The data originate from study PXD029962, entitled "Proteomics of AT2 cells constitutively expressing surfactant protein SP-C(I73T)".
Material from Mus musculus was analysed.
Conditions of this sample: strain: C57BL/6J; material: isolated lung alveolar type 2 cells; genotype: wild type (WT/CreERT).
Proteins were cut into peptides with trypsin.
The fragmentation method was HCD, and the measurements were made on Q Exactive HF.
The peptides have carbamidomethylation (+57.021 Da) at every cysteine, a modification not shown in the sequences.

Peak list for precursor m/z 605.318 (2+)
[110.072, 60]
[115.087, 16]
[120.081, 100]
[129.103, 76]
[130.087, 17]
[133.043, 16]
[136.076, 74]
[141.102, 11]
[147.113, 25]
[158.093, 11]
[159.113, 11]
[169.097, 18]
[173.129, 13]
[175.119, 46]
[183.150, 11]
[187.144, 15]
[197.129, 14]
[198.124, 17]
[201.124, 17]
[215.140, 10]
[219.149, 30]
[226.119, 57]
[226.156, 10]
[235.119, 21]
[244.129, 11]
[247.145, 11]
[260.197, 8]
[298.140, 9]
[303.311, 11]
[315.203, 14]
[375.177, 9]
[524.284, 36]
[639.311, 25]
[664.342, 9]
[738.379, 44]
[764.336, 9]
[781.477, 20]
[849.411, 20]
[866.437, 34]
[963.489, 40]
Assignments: {"y1 +R": 175.119, "y4 +TFT": 524.284, "y5 +D": 639.311, "y6 +V": 738.379, "y7 +Q": 866.437, "y8 +P": 963.489, "b2 +FV": 247.145, "y1-NH3": 158.093, "y7-NH3": 849.411, "a2": 219.149, "Imm-F": 120.081}
Assignment: FVPQVDTFTR (firm)
PTMs: none
Calculated monoisotopic mass: 1208.6190 Da
Matched intensity: 39%
Protein match: Tektin-2 (Tekt2, Q922G7)
Precursor neutral mass: 1208.621 Da